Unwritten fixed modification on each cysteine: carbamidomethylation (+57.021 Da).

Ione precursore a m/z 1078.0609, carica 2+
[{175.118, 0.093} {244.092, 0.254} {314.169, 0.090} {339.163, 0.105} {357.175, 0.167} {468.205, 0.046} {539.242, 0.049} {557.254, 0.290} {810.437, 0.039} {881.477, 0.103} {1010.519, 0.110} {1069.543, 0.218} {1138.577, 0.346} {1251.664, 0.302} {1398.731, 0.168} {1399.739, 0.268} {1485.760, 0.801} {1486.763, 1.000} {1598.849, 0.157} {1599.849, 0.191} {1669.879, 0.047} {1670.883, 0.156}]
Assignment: ENLEAISFLQEATATAYRK [99%]
Molecular formula: C95H151N25O32 | Calculated mass: 2154.0957 Da | Precursor mass error: +5.4 ppm | Share of listed intensity explained: 95% | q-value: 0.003 | Observed mass: 2154.107 Da | Residues whose order the peaks leave open: E1-N2, T13-K19
Fragment matches: b2 = 244.09, int LEA = 314.17, b3-18 = 339.16, b3 = 357.18, b4-18 = 468.21, b5-18 = 539.24, b5 = 557.25, y7 = 810.44, y8 = 881.48, y9 = 1010.52, p-17^2 = 1069.54, y10 = 1138.58, y11 = 1251.66, y12 = 1398.73, y12 M+1 = 1399.74, y13 = 1485.76, y13 M+1 = 1486.76, y14 = 1598.85, y14 M+1 = 1599.85, y15 = 1669.88

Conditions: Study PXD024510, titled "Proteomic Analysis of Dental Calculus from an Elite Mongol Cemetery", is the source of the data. Experimental condition: organism: Homo sapiens; material: dental calculus (archaeological); extract: SP3 protein extraction, trypsin digest. Proteolytic enzyme: trypsin. These spectra were measured on Q Exactive.